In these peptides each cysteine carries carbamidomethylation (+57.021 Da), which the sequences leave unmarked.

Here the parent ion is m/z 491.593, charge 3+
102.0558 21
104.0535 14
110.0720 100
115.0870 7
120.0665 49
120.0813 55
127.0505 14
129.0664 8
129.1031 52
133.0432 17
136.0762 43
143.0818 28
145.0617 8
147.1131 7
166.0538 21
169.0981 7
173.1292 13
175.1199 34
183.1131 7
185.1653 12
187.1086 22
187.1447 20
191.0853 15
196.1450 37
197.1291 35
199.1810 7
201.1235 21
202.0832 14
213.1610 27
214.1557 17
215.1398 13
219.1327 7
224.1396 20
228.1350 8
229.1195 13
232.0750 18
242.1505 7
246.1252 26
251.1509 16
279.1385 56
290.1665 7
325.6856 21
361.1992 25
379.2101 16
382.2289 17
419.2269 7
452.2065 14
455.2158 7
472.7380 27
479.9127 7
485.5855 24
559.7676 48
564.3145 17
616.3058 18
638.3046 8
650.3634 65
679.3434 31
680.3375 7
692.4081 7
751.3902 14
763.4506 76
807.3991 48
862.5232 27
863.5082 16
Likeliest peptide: QLISSHQDEFIR
Certainty: 99%
Mods: none
Share of listed intensity explained: 32%
Cleavages seen: 7 of 11
Protein match: UV excision repair protein RAD23 (NEMVEDRAFT_v1g246958, A7SRL4)
Residues: 269-280
Organism: Nematostella vectensis
Cleavage: one end was not made by the enzyme
Fragment matches:
102.0558 21 E immonium
104.0535 14 ?
110.0720 100 H immonium
115.0870 7 ?
120.0665 49 ?
120.0813 55 F immonium
127.0505 14 ?
129.0664 8 ?
129.1031 52 ?
133.0432 17 ?
136.0762 43 ?
143.0818 28 ?
145.0617 8 ?
147.1131 7 ?
166.0538 21 ?
169.0981 7 ?
173.1292 13 ?
175.1199 34 y1
183.1131 7 ?
185.1653 12 ?
187.1086 22 ?
187.1447 20 ?
191.0853 15 ?
196.1450 37 ?
197.1291 35 ?
199.1810 7 ?
201.1235 21 ?
202.0832 14 ?
213.1610 27 ?
214.1557 17 a2
215.1398 13 ?
219.1327 7 ?
224.1396 20 b2-H2O
228.1350 8 ?
229.1195 13 ?
232.0750 18 ?
242.1505 7 b2
246.1252 26 ?
251.1509 16 ?
279.1385 56 ?
290.1665 7 ?
325.6856 21 ?
361.1992 25 ?
379.2101 16 ?
382.2289 17 ?
419.2269 7 ?
452.2065 14 ?
455.2158 7 ?
472.7380 27 y7++
479.9127 7 ?
485.5855 24 prec-H2O+++
559.7676 48 y9++
564.3145 17 y4
616.3058 18 y10++
638.3046 8 ?
650.3634 65 ?
679.3434 31 y5
680.3375 7 ?
692.4081 7 ?
751.3902 14 ?
763.4506 76 ?
807.3991 48 y6
862.5232 27 ?
863.5082 16 ?

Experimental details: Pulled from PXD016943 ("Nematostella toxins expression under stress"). Taxon: Nematostella vectensis. Recorded for this sample: material: whole polyps (3 females pooled); strain: North Carolina population; treatment: control (20 °C, normal conditions). Enzymatic digestion was performed using trypsin. MS instrument: Q Exactive | fragmentation: HCD.